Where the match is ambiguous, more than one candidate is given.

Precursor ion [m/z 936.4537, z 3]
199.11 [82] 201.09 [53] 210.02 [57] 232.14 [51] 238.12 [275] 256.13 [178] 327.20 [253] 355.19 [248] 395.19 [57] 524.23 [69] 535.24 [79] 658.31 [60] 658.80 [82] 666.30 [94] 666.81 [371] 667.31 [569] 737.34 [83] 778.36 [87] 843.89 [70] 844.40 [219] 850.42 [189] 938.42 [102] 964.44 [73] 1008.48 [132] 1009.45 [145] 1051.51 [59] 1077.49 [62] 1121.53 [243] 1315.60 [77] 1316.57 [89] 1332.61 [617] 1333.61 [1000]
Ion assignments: b2 at 201.09, y2 at 232.14, int(PTG-18) at 238.12, int(PTG) at 256.13, int(AAAL) at 327.20, int(PTGV) at 355.19, int(EAPP) at 395.19, int(PPAEE) at 524.23, y5 at 535.24, y14-17^2+ at 658.31, b7 at 666.30, y14^2+ at 666.81, y14^2+ iso1 at 667.31, y8 at 778.36, y18^2+ at 843.89, b11 at 1008.48, y11 at 1077.49, b12 at 1121.53, y14-17 at 1315.60, y14 at 1332.61, y14 iso1 at 1333.61
Assignment: AEAPPAEEAAALPTGVPTGNGQTAASSEGR (fairly confident, 90%)
Precursor mass error: +0.8 ppm; Intensity explained: 80%; Cleavages seen: 9 of 29; Species: Amycolatopsis mediterranei; Observed mass: 2806.339 Da

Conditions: Sample organism: Amycolatopsis mediterranei S699. Sample conditions: material: cells. Proteolytic enzyme: trypsin. Acquisition instrument: Q Exactive.